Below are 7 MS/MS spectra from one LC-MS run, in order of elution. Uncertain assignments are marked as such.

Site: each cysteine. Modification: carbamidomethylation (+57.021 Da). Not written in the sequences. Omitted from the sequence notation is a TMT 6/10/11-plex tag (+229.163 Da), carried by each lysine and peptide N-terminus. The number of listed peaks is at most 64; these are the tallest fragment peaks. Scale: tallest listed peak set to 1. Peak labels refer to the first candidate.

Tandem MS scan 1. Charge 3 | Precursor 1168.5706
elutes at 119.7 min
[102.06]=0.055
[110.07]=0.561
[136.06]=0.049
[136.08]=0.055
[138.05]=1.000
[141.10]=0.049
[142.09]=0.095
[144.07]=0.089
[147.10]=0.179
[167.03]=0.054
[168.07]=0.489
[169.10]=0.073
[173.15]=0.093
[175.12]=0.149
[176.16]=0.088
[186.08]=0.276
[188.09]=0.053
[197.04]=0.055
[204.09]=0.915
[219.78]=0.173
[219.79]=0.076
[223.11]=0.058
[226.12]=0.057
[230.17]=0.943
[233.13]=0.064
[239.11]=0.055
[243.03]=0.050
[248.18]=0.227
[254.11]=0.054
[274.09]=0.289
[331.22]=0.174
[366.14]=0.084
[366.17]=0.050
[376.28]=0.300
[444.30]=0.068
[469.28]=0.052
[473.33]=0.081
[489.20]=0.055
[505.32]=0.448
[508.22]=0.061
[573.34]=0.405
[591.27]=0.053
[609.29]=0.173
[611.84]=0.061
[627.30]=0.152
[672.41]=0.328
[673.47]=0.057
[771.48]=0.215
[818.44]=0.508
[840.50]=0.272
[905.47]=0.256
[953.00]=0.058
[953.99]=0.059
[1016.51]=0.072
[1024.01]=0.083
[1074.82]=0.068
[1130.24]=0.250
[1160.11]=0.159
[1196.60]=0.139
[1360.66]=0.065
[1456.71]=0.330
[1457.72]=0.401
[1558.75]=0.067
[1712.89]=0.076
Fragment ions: y1 = 376.28, y2 = 505.32, y5 = 818.44, y6 = 905.47, y8 = 1196.60, y10 = 1456.71, b1 = 331.22, b2 = 444.30, b3 = 573.34, b4 = 672.41, b5 = 771.48, y7-NH3 = 1016.51, b6-H3PO4 = 840.50, internal-VVS[+79.9663] = 366.14, immonium E = 102.06, immonium H = 110.07, immonium Y = 136.08, cleaved tag = 230.17, y10+i = 1457.72
Candidate sequences:
* TLEVVS[+79.9663]PSQSVTGSAGHTPYYQSPTDEK (prob. 0.85)
Calculated mass: 3502.6911 Da | Bonds covered: 11 of 27 | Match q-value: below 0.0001 | Neutral mass: 3502.690 Da

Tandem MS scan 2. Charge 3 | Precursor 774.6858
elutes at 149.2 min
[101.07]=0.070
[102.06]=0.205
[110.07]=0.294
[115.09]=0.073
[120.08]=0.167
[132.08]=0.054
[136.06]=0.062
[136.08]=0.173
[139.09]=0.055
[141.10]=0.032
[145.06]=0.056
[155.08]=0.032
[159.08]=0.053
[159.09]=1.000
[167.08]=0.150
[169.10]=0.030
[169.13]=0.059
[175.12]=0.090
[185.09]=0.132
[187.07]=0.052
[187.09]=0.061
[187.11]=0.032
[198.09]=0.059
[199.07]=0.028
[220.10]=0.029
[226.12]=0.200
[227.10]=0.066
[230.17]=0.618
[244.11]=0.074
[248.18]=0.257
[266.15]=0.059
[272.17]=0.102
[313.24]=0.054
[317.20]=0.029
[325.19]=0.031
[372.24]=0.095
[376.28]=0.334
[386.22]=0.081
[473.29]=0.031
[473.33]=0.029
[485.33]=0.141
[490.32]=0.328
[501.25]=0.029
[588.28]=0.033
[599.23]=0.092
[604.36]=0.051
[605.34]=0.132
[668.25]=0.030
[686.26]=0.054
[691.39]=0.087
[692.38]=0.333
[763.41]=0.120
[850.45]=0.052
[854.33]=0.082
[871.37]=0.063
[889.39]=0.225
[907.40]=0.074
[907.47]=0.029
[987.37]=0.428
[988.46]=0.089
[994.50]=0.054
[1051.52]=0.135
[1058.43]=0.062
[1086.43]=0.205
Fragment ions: y1 = 376.28, y2 = 490.32, y3 = 604.36, y4 = 691.39, b1 = 317.20, b3 = 599.23, b4 = 686.26, b6 = 987.37, b7 = 1086.43, y2-NH3 = 473.29, b2-H3PO4 = 386.22, b3-H3PO4 = 501.25, b4-H3PO4 = 588.28, b4-H2O = 668.25, b5-H2O = 854.33, b6-H3PO4 = 889.39, b7-H3PO4 = 988.46, a7 = 1058.43, immonium W = 159.09, cleaved tag = 230.17
Candidate sequences:
* SS[+79.9663]DSWDVWGSGSASNNK (prob. 0.95)
Calculated mass: 2321.0367 Da | Bonds covered: 9 of 16 | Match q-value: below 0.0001 | Neutral mass: 2321.036 Da

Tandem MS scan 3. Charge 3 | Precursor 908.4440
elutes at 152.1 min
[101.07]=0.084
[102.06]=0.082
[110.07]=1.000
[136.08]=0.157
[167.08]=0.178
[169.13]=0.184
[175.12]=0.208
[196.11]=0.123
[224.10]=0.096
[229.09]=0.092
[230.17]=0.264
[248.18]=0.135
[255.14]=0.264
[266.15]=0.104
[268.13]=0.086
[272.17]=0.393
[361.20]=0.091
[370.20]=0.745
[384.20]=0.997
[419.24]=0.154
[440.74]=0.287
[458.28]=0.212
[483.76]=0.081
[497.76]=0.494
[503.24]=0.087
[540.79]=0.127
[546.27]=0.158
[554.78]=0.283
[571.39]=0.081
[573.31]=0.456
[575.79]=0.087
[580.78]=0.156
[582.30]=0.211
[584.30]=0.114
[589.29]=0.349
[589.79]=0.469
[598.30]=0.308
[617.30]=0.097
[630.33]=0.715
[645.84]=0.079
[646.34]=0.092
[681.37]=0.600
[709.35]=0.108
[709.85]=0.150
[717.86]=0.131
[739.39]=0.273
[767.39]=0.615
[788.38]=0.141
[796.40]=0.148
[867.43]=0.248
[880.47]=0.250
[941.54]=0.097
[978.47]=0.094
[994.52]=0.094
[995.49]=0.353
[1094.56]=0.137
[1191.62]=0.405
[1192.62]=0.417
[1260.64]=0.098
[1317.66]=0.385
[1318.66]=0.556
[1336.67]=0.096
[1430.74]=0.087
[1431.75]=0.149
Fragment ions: y1 = 175.12, y2 = 272.17, y3 = 419.24, y4 = 582.30, y5 = 681.37, y6 = 796.40, y7 = 867.43, y8 = 995.49, y9 = 1094.56, y10 = 1191.62, b2 = 458.28, b3 = 573.31, b4 = 630.33, b5 = 767.39, b5^2 = 384.20, b6 = 880.47, b6^2 = 440.74, b7 = 994.52, b7^2 = 497.76, b8^2 = 554.78, b9^2 = 598.30, y2-NH3 = 255.14, y8-NH3 = 978.47, y11-H3PO4 = 1260.64, y12-H3PO4 = 1317.66, y13-H3PO4 = 1430.74, b8-NH3^2 = 546.27, b9-H2O^2 = 589.29, b10-H2O^2 = 645.84, b12-H3PO4^2 = 717.86, a5 = 739.39, internal-NN = 229.09, immonium Q = 101.07, immonium H = 110.07, immonium Y = 136.08, cleaved tag = 230.17, b9-H2O^2+i = 589.79, b10-H2O^2+i = 646.34, y10+i = 1192.62, y12-H3PO4+i = 1318.66, y13-H3PO4+i = 1431.75
Candidate sequences:
* LDDGHLNNSLGS[+79.9663]PVQADVYFPR (prob. 0.99)
Calculated mass: 2722.2955 Da | Bonds covered: 18 of 21 | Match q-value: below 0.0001 | Neutral mass: 2722.310 Da

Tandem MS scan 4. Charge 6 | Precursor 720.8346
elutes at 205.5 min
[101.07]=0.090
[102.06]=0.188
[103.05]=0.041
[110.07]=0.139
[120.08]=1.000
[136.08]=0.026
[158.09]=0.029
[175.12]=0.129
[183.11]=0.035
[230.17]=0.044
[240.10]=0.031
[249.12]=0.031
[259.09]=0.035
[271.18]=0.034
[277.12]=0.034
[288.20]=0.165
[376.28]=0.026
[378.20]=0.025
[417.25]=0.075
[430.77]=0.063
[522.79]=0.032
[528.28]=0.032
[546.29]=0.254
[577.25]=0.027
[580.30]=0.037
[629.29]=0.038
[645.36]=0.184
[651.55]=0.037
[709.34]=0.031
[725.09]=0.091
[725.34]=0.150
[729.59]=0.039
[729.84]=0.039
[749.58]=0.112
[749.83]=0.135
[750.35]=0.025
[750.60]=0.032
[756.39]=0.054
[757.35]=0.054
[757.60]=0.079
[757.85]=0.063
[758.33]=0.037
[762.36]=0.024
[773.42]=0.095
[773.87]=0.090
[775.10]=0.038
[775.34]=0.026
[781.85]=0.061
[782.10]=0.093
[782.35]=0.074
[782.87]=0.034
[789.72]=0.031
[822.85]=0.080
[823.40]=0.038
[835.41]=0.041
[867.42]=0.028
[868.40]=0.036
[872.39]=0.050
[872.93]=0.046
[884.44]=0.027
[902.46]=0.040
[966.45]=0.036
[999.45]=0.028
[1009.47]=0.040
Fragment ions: y1 = 175.12, y2 = 288.20, y3 = 417.25, y4 = 546.29, y5 = 645.36, y6 = 773.42, y7 = 902.46, b4^2 = 430.77, b7^2 = 629.29, b9^2 = 758.33, b10^2 = 822.85, b11^2 = 872.39, y1-NH3 = 158.09, y2-NH3 = 271.18, y4-H2O = 528.28, y6-NH3 = 756.39, y6-H2O^2 = 378.20, y7-H2O = 884.44, b6-H3PO4^2 = 522.79, b7-H3PO4^2 = 580.30, b9-H3PO4^2 = 709.34, b10-H3PO4^2 = 773.87, b11-H3PO4^2 = 823.40, b12-H3PO4^2 = 872.93, internal-EF-CO = 249.12, internal-EE = 259.09, internal-EF = 277.12, immonium Q = 101.07, immonium E = 102.06, immonium H = 110.07, immonium F = 120.08, cleaved tag = 230.17
Candidate sequences:
* SAKDS[+79.9663]DDEEEVVHVDRDHFMDEFFEQVEEIR (prob. 0.80)
* S[+79.9663]AKDSDDEEEVVHVDRDHFMDEFFEQVEEIR (prob. 0.10)
Neutral mass: 4318.964 Da

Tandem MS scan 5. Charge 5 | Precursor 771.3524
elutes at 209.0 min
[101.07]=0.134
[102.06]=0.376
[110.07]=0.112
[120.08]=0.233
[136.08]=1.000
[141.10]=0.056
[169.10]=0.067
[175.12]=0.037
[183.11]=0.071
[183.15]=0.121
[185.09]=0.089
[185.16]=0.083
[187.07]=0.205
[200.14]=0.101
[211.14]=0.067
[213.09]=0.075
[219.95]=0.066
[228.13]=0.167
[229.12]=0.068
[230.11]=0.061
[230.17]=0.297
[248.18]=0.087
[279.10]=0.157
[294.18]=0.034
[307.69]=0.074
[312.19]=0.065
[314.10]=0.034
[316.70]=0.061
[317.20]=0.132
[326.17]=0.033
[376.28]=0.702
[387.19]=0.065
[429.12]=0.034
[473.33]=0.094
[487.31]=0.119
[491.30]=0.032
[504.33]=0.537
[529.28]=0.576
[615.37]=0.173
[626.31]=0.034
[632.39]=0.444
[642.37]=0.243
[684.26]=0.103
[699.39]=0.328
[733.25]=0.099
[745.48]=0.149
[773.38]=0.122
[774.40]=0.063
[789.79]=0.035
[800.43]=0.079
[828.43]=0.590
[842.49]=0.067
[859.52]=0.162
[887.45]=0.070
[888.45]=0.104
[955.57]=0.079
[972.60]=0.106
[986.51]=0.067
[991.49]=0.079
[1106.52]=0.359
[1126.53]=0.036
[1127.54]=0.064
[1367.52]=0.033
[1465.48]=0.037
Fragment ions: y1 = 376.28, y2 = 504.33, y3 = 632.39, y3^2 = 316.70, y4 = 745.48, y5 = 859.52, y6 = 972.60, b1 = 317.20, b3 = 529.28, b4 = 642.37, b5 = 699.39, b6 = 828.43, b7 = 991.49, b8 = 1106.52, y2-NH3 = 487.31, y3-NH3 = 615.37, y5-NH3 = 842.49, y6-NH3 = 955.57, a6 = 800.43, internal-PL-CO = 183.15, internal-PD-CO = 185.09, internal-GE = 187.07, internal-LN-CO = 200.14, internal-PL = 211.14, internal-PD = 213.09, internal-LN = 228.13, internal-DL = 229.12, internal-TQ = 230.11, internal-YD = 279.10, internal-PLT-H2O = 294.18, internal-PLT = 312.19, internal-PDL = 326.17, internal-PLTQAD = 626.31, immonium Q = 101.07, immonium E = 102.06, immonium Y = 136.08, cleaved tag = 230.17
Candidate sequences:
* SPDLGEYDPLTQADS[+79.9663]DES[+79.9663]EDDLVLNLQQK (prob. 0.65)
* SPDLGEYDPLT[+79.9663]QADS[+79.9663]DESEDDLVLNLQQK (prob. 0.10)
* SPDLGEYDPLT[+79.9663]QADSDES[+79.9663]EDDLVLNLQQK (prob. 0.10)
Neutral mass: 3851.726 Da

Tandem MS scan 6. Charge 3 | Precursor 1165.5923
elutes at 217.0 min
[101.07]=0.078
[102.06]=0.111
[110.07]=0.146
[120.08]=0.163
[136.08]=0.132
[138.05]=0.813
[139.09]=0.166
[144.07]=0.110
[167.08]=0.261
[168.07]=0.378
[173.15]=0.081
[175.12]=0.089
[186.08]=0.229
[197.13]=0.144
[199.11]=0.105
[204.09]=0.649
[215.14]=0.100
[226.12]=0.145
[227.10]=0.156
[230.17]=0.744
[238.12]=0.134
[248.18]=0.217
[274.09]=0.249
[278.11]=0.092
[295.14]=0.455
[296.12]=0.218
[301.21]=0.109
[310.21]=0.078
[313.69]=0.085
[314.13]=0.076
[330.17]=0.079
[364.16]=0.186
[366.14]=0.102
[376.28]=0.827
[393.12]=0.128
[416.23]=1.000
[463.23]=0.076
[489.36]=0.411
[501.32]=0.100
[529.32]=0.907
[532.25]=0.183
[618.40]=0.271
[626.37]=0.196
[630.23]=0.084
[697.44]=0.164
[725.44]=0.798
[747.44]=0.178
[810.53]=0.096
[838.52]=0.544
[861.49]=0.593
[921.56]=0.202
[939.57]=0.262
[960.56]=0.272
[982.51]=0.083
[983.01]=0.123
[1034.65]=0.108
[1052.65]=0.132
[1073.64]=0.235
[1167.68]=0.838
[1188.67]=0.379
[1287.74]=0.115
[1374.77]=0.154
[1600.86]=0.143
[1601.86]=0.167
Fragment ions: y1 = 376.28, y2 = 489.36, y3 = 618.40, y4 = 747.44, y5 = 861.49, y6 = 960.56, y7 = 1073.64, y8 = 1188.67, y9 = 1287.74, y10 = 1374.77, y12 = 1600.86, b1 = 301.21, b2 = 416.23, b3 = 529.32, b4 = 626.37, b5 = 725.44, b6 = 838.52, b7 = 939.57, b8 = 1052.65, b9 = 1167.68, b7-H2O = 921.56, b8-H2O = 1034.65, a3 = 501.32, a5 = 697.44, a6 = 810.53, internal-PV = 197.13, internal-PE-CO = 199.11, internal-IT = 215.14, internal-PQ = 226.12, internal-PE = 227.10, internal-PES-H2O = 296.12, internal-LPV = 310.21, internal-PES = 314.13, internal-TID = 330.17, internal-S[+79.9663]PQ = 393.12, immonium Q = 101.07, immonium E = 102.06, cleaved tag = 230.17, y12+i = 1601.86
Candidate sequences:
* ADLPVITIDPAS[+79.9663]PQS[+79.9663]PESVDLVNEELK (prob. 0.99)
Calculated mass: 3493.7288 Da | Bonds covered: 20 of 26 | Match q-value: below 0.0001 | Neutral mass: 3493.755 Da

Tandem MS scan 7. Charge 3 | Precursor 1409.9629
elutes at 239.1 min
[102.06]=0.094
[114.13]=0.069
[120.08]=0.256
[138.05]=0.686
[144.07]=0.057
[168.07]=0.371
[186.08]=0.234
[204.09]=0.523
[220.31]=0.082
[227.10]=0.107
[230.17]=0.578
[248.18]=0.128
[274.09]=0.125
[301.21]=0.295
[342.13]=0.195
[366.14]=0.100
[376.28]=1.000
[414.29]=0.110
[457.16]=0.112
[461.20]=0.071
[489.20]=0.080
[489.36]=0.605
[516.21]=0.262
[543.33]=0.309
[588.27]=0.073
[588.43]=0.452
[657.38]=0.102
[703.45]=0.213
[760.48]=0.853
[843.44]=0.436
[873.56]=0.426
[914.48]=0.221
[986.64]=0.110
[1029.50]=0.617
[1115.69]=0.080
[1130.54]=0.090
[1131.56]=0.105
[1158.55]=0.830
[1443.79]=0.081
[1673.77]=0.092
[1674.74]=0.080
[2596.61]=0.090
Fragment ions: y1 = 376.28, y2 = 489.36, y3 = 588.43, y4 = 703.45, y5 = 760.48, y6 = 873.56, y7 = 986.64, y8 = 1115.69, b1 = 301.21, b2 = 414.29, b3 = 543.33, b4 = 657.38, b6 = 843.44, b7 = 914.48, b8 = 1029.50, b9 = 1158.55, y18-H3PO4^2 = 1131.56, a9 = 1130.54, internal-EP = 227.10, internal-DEP = 342.13, internal-DPED = 457.16, internal-PEDF = 489.20, internal-PEDFV = 588.27, immonium E = 102.06, immonium F = 120.08, cleaved tag = 230.17
Candidate sequences:
* ALENGEADEPS[+79.9663]FSDPEDFVDDVS[+79.9663]EEELLGDVLK (prob. 0.45)
* ALENGEADEPSFS[+79.9663]DPEDFVDDVS[+79.9663]EEELLGDVLK (prob. 0.35)
* ALENGEADEPS[+79.9663]FS[+79.9663]DPEDFVDDVSEEELLGDVLK (prob. 0.20)
Neutral mass: 4226.867 Da

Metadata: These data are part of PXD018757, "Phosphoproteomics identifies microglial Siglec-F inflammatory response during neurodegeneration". The sample originates from Mus musculus. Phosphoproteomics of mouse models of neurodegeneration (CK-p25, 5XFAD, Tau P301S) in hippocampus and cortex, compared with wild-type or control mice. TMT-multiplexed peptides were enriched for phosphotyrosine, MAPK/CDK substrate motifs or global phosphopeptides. Experimental condition: method: TMT labelled, phosphopeptide enrichment, LC-MS/MS. Digestion of the proteins employed trypsin. For these spectra the fragmentation method was HCD.